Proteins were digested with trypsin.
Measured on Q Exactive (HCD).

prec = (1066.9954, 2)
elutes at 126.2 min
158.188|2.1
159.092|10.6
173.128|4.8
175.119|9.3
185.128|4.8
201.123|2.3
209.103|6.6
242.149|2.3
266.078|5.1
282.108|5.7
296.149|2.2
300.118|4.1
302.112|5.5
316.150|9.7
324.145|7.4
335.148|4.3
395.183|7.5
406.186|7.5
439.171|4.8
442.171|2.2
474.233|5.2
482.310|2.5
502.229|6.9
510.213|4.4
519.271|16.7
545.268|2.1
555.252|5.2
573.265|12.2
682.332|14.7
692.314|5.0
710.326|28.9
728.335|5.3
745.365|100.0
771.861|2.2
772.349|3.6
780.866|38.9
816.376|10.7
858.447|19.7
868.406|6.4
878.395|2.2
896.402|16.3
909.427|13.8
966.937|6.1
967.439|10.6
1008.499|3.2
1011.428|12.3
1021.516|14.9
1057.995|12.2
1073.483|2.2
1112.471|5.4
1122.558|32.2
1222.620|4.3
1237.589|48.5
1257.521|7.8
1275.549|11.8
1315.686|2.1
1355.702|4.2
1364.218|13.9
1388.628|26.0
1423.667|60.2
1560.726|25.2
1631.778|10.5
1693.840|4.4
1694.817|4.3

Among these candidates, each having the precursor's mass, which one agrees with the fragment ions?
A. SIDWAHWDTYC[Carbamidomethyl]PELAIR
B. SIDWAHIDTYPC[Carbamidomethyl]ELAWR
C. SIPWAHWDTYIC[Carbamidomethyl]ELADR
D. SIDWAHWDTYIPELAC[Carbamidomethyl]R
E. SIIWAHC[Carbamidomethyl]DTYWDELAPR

Which one? D, SIDWAHWDTYIPELAC[Carbamidomethyl]R. b and y ion matches: 21 for A, 13 for B, 3 for C, 26 for D and 4 for E.

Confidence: 0.99
Identified fragments: y1 (175.12), y2 (335.15), y3 (406.19), y4 (519.27), y6 (745.37), y7 (858.45), y8 (1021.52), y9 (1122.56), y10 (1237.59), y11 (1423.67), y12 (1560.73), y12^2 (780.87), y13 (1631.78), y13^2 (816.38), y14^2 (909.43), y15^2 (966.94), b2 (201.12), b3 (316.15), b4 (502.23), b5 (573.27), b6 (710.33), b7 (896.40), b8 (1011.43), b9 (1112.47), b10 (1275.55), b11 (1388.63), y6-NH3 (728.34), y12-H2O^2 (771.86), y12-NH3^2 (772.35), b5-H2O (555.25), b6-H2O (692.31), b7-H2O (878.40), b10-H2O (1257.52), a2 (173.13), a4 (474.23), a5 (545.27), a6 (682.33), a7 (868.41), precursor-H2O^2 (1058.00), int LA (185.13), int AH (209.10), int HW-CO (296.15), int DW (302.11), int HW (324.15), int WAH (395.18), int HWD (439.17), int DWAH (510.21), W immonium (159.09), y15^2 isotope (967.44)